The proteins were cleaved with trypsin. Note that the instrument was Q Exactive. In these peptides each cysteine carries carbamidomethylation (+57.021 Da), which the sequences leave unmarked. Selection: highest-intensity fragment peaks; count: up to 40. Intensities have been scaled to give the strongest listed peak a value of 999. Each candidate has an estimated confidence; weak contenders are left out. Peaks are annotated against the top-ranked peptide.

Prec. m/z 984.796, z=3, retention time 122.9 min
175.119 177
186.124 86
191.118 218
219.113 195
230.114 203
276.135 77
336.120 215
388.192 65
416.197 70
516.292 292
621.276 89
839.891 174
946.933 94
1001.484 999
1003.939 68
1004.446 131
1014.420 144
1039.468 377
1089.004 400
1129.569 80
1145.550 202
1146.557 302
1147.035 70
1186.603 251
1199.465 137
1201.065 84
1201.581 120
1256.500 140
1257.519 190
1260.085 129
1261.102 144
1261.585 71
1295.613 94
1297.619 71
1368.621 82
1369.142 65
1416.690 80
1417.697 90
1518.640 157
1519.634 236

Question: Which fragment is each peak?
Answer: 175.12 (y1 +R), 516.29 (y5), 1001.48 (y9), 1129.57 (y10 +K), 1186.60 (y11 +G), 1416.69 (y13 +TE), 1003.94 (y18++), 1039.47 (y19++ +A), 1089.00 (y20++ +V), 1145.55 (y21++ +L), 1260.09 (y23++ +TQ), 1295.61 (y24++ +A), 219.11 (b2 +FA), 276.14 (b3 +G), 1297.62 (y12-H2O), 1201.07 (y22-NH3++), 416.20 (b5-H2O), 191.12 (a2), 186.12 (int GK), 230.11 (int TQ), 1004.45 (y18++ isotope), 1417.70 (y13 isotope)

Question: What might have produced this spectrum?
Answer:
1) FAGSATQLVADVDCTTEGKPLCDANGVR (very strong)